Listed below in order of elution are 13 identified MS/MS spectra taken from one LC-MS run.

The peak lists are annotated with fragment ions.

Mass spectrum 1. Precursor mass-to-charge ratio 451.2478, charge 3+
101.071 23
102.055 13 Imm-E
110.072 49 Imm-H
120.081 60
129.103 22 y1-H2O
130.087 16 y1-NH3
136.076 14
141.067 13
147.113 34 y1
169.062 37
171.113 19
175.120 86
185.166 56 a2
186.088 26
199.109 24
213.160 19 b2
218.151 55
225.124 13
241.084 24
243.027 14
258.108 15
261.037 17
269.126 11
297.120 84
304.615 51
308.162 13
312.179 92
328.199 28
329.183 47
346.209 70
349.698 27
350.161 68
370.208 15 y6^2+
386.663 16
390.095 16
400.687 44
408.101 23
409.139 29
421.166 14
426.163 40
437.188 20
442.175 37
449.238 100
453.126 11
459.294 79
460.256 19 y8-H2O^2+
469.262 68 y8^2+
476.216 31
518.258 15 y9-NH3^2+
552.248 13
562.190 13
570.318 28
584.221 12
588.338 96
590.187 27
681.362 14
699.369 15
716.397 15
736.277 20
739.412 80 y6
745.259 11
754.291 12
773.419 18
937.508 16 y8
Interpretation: VLSDPTPEHTKK
Confidence in the match: probable, 90%
Mods: none; Mass error: +5.3 ppm; Bonds covered: 4 of 11; Source protein: Methyl-accepting chemotaxis protein (DVU_0608, Q72EH0); Organism: Nitratidesulfovibrio vulgaris
Further peaks fit a co-eluting peptide: EGQEIQAK [z=2] - y2 218.151, y3 346.209, y4 459.294, y5 588.338, y6 716.397, y7 773.419

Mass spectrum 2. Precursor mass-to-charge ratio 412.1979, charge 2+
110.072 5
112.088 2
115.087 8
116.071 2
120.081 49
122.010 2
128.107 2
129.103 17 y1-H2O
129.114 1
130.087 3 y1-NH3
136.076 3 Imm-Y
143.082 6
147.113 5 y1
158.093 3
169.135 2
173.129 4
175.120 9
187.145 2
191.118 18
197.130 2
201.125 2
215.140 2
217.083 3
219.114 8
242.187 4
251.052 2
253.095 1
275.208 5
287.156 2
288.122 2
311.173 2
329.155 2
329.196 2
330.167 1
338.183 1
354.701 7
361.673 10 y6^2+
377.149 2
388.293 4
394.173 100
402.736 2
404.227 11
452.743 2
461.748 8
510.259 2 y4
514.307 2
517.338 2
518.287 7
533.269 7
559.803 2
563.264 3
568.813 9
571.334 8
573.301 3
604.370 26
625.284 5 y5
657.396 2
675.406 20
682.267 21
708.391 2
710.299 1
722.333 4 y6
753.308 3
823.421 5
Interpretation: TPDEAYK
Confidence in the match: probable, 90%
Mods: none; Mass error: +6.4 ppm; Bonds covered: 4 of 6; Source protein: Sulfopyruvate decarboxylase subunit alpha (comD, Q6M060); Organism: Methanococcus maripaludis
Further peaks fit a co-eluting peptide: VTLVDHGGKPGR [z=3] - y1 175.120, b2 201.125, y3 329.196, y5 514.307, y6 571.334, y7 708.391, y8 823.421

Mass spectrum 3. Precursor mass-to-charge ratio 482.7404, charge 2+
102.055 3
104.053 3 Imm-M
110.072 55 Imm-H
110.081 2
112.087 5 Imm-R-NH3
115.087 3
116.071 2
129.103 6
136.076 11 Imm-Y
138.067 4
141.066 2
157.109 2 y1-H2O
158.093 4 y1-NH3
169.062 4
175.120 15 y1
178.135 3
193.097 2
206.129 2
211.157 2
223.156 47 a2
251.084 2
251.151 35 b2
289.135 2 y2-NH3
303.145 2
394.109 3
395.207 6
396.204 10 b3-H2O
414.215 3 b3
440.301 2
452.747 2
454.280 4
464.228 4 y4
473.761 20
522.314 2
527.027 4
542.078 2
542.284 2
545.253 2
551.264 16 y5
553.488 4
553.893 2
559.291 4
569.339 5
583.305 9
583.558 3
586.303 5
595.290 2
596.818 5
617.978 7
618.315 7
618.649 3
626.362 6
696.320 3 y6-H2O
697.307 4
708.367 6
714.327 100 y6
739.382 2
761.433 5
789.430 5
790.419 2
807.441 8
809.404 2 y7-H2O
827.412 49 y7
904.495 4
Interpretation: HLYSASMR
Confidence in the match: confident, 99%
Mods: none; Mass error: +6.8 ppm; Bonds covered: 5 of 7; Source protein: DNA-directed RNA polymerase subunit Rpo1C (rpo1C, Q6LXI7); Organism: Methanococcus maripaludis

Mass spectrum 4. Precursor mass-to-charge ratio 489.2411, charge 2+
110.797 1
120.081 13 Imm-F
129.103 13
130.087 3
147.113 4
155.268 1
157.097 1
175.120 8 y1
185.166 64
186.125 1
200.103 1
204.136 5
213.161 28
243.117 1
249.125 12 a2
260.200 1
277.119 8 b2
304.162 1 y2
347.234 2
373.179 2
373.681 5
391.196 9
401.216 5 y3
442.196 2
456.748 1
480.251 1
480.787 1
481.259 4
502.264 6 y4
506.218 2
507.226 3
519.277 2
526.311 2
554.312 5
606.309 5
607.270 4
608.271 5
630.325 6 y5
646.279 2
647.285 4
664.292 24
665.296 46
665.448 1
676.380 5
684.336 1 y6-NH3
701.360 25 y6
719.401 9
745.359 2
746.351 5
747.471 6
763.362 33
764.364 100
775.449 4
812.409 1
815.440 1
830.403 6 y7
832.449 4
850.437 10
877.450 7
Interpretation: FEAQTPER
Confidence in the match: confident, 99%
Mods: none; Mass error: +6.4 ppm; Bonds covered: 7 of 7; Source protein: Phosphomannomutase (DVU_0685, Q72E93); Organism: Nitratidesulfovibrio vulgaris
Further peaks fit a co-eluting peptide: VIVGTDSER [z=2] - b2 213.161, y3 391.196, y5 607.270, y6 664.292, y7 763.362

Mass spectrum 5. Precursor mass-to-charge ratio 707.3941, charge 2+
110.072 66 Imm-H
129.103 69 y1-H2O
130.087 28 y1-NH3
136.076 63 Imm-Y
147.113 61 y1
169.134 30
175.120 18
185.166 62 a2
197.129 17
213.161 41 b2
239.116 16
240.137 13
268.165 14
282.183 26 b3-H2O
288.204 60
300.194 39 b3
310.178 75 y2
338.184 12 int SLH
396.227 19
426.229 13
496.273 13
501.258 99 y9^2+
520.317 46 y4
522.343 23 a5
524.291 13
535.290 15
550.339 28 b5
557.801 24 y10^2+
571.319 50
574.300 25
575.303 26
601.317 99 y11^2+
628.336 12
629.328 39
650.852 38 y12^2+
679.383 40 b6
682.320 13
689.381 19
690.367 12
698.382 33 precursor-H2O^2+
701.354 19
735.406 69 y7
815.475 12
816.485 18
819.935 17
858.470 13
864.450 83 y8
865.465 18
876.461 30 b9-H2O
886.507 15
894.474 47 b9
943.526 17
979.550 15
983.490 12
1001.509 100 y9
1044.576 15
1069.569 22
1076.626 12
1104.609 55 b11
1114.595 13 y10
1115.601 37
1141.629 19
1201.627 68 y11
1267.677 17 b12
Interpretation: IVSLHEGGTPLYK
Confidence in the match: confident, 99%
Mods: none; Mass error: +5.1 ppm; Bonds covered: 9 of 12; Source protein: Threonine synthase (thrC, Q6M0Y3); Organism: Methanococcus maripaludis

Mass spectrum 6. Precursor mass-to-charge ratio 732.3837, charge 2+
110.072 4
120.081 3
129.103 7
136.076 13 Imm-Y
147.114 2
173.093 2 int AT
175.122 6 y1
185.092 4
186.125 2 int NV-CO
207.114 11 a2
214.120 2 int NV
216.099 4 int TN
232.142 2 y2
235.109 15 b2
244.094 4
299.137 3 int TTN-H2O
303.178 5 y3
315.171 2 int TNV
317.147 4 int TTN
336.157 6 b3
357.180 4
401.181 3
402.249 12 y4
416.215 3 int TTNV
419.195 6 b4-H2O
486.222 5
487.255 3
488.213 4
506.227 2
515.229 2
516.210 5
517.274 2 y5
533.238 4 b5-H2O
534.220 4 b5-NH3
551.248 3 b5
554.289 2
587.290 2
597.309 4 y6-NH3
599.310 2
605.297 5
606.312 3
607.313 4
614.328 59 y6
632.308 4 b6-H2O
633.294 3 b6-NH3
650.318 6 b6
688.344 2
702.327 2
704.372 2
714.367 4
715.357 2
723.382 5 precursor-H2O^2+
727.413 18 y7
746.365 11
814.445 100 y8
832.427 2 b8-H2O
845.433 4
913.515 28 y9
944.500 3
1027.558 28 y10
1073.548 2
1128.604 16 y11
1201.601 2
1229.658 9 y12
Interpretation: YATTNVSLPDVAGR
Confidence in the match: confident, 99%
Mods: none; Mass error: +7.7 ppm; Bonds covered: 12 of 13; Source protein: Pyridine nucleotide-disulfide oxidoreductase (DVU_1613, Q72BM2); Organism: Nitratidesulfovibrio vulgaris
Further peaks fit a co-eluting peptide: MMGAEVVPAMSGQR [z=2] - y7 746.365, y8 845.433, y9 944.500, y10 1073.548, y12 1201.601

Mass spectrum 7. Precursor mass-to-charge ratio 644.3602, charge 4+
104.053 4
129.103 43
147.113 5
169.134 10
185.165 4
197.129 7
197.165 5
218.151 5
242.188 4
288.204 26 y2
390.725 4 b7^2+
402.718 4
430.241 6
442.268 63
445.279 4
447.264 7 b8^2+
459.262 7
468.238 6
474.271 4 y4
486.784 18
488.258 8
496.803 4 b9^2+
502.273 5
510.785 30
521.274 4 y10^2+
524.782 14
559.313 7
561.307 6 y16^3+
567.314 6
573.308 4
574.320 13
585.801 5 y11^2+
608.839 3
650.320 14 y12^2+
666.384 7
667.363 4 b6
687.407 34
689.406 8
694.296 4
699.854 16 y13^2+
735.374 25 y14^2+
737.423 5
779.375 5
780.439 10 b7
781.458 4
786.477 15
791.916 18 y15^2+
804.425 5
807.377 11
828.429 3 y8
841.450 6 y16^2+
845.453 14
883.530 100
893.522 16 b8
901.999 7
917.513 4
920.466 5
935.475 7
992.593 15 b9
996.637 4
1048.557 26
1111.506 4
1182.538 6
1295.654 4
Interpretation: LDRPQGLLVIAVEEGRPAADADIR
Confidence in the match: confident, 99%
Mods: none; Mass error: +7.4 ppm; Bonds covered: 12 of 23; Source protein: Probable periplasmic serine endoprotease DegP-like (DVU_1468, Q72C16); Organism: Nitratidesulfovibrio vulgaris
Further peaks fit a co-eluting peptide: KISTMKDMLPVLEQVAK [z=3] - y1 147.113, y2 218.151, b2 242.188, y4 445.279, y5 574.320, y6 687.407, b6 689.406, y7 786.477, y8 883.530, b8 935.475, b9 1048.557

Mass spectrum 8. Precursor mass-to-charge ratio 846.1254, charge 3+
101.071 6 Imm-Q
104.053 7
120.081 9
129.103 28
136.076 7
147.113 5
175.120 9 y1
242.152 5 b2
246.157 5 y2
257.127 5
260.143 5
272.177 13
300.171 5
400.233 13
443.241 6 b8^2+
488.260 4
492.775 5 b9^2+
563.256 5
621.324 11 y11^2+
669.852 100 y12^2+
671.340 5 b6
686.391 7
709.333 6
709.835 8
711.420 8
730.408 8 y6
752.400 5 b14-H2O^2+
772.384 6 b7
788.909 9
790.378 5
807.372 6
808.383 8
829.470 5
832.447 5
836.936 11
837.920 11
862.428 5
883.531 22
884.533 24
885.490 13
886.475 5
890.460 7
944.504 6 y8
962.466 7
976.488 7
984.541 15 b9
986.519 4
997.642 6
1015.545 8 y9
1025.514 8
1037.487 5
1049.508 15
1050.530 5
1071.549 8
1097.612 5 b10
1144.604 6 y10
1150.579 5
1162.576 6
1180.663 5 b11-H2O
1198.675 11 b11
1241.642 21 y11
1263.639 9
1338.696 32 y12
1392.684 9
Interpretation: IQKGDETLVLTPPEAVDLELEAR
Confidence in the match: confident, 99%
Mods: none; Mass error: +4.4 ppm; Bonds covered: 14 of 22; Source protein: Amphi-Trp domain-containing protein (DVU_3217, Q726D6); Organism: Nitratidesulfovibrio vulgaris

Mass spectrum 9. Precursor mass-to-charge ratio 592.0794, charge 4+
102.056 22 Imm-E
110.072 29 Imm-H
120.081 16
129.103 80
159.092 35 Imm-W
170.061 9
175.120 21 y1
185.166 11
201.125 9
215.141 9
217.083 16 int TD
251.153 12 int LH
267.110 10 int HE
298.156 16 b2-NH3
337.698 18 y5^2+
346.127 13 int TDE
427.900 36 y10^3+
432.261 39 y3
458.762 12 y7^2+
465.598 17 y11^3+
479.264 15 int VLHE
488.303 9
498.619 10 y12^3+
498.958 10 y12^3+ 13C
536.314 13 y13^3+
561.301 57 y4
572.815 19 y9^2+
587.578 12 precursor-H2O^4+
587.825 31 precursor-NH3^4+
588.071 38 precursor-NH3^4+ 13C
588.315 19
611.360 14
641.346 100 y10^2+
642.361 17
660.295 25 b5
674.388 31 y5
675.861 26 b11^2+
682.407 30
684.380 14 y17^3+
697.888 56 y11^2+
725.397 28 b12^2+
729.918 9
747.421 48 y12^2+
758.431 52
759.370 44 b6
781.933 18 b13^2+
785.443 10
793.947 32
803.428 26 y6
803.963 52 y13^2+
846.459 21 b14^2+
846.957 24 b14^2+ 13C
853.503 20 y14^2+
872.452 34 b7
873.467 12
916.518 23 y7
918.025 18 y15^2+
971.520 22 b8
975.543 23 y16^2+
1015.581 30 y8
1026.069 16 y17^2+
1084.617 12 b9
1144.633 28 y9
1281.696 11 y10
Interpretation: KWTDEVLVLHEVLEIEKER
Confidence in the match: confident, 99%
Mods: none; Mass error: +8.3 ppm; Bonds covered: 16 of 18; Source protein: A-type ATP synthase subunit I (atpI, Q6LYF2); Organism: Methanococcus maripaludis

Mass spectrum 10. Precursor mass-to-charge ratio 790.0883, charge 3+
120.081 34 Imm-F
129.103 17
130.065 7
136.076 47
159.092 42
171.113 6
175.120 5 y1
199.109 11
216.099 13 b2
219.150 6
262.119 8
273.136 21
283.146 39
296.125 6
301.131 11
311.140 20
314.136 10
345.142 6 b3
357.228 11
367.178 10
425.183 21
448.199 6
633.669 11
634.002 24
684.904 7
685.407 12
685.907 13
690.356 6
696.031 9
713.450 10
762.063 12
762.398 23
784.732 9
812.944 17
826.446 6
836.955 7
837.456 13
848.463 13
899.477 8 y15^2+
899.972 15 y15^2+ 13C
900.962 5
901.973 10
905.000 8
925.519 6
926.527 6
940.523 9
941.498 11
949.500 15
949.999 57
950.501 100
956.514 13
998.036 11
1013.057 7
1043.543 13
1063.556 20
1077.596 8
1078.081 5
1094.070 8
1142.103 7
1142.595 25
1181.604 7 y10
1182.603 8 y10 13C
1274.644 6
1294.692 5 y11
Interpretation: NTELIFNNKIAETIKEMGFR
Confidence in the match: probable, 90%
Mods: none; Mass error: +7.3 ppm; Bonds covered: 6 of 19; Source protein: Glycoside hydrolase, family 57 (MMP1291, Q6LXQ8); Organism: Methanococcus maripaludis

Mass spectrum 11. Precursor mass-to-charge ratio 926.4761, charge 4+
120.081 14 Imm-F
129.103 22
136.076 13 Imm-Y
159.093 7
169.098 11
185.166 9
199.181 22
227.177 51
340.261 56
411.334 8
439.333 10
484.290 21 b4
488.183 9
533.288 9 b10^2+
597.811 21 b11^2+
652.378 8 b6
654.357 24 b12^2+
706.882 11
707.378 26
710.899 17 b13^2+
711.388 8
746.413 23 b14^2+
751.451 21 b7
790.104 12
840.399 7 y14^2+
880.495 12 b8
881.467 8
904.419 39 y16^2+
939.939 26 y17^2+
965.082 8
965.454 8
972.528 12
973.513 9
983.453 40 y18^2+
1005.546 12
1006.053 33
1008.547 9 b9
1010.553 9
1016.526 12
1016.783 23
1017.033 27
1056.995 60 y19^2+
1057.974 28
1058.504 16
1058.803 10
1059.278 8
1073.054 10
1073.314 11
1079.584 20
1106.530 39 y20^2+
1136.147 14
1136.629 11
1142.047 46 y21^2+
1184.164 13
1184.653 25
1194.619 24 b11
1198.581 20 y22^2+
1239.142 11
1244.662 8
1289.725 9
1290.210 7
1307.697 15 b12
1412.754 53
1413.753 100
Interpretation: DRVLPAVEQGELLAVFSAGAYGFSMSSQYNSRPR
Confidence in the match: probable, 90%
Mods: none; Mass error: +13.3 ppm; Bonds covered: 15 of 33; Source protein: Diaminopimelate decarboxylase (lysA-1, Q72BI9); Organism: Nitratidesulfovibrio vulgaris
Further peaks fit a co-eluting peptide: LILVPETIGTIYYLSR [z=2] - b2 227.177, b3 340.261, b4 439.333, y8 972.528, y12 1412.754

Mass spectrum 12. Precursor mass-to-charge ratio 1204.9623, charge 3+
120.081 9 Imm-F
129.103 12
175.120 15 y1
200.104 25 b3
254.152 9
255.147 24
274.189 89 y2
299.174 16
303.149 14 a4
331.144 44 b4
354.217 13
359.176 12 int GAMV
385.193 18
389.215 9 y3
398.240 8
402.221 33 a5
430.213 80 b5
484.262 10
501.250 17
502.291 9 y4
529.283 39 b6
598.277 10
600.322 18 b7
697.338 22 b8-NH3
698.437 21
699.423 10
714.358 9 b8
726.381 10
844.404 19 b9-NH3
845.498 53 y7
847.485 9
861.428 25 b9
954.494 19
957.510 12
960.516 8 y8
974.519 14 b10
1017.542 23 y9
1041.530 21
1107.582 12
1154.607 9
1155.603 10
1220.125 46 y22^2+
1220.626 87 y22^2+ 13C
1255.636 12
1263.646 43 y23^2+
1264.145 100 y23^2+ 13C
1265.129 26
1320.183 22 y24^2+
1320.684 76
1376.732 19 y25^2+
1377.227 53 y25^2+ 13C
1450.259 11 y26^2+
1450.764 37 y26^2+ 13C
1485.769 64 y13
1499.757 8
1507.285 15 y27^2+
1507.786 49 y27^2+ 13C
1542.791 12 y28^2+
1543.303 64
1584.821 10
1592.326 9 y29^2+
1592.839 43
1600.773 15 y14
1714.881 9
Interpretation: AGAMVVANFLLSPEAQTAKLDPANWGDFPVLDVR
Confidence in the match: confident, 99%
Mods: none; Mass error: +5.7 ppm; Bonds covered: 19 of 33; Source protein: Extracellular solute-binding protein, putative (DVU_2779, Q727S6); Organism: Nitratidesulfovibrio vulgaris

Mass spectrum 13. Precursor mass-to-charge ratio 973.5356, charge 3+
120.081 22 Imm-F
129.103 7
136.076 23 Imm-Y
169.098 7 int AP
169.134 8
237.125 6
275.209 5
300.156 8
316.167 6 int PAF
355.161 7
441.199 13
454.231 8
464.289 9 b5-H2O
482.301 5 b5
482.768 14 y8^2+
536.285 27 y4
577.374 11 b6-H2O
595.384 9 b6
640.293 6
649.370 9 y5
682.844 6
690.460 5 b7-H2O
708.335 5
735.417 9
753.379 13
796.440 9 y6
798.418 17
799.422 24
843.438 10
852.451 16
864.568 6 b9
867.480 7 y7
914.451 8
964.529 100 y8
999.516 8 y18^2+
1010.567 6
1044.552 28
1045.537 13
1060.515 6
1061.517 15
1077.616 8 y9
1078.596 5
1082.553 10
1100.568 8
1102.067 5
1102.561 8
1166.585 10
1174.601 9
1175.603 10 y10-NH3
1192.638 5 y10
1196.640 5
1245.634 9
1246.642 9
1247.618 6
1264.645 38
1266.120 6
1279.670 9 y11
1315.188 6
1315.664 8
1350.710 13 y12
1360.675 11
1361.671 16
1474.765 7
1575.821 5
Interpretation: LSAPLILGVGTGENFVASDIPAFLPYTR
Confidence in the match: probable, 90%
Mods: none; Mass error: +8.9 ppm; Bonds covered: 13 of 27; Source protein: Glutamine--fructose-6-phosphate aminotransferase [isomerizing] (glmS, Q726F2); Organism: Nitratidesulfovibrio vulgaris

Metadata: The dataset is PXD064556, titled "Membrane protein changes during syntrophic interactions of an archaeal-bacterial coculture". Species in the dataset: Nitratidesulfovibrio vulgaris str. Hildenborough and Methanococcus maripaludis S2. Stationary-phase cells pelleted, washed, sonicated in Tris; 100 µg protein reduced, alkylated and trypsin-digested by protein aggregation capture; peptides analysed by EASY nanoLC1000 with Orbitrap Exploris 480 MS/MS, label-free. Recorded for this sample: material: whole cells; medium: CCMA medium, anaerobic, 37 °C; time: stationary phase. The peptides come from proteins digested with trypsin. Fragmentation was carried out by HCD, with Orbitrap Exploris 480 as the instrument.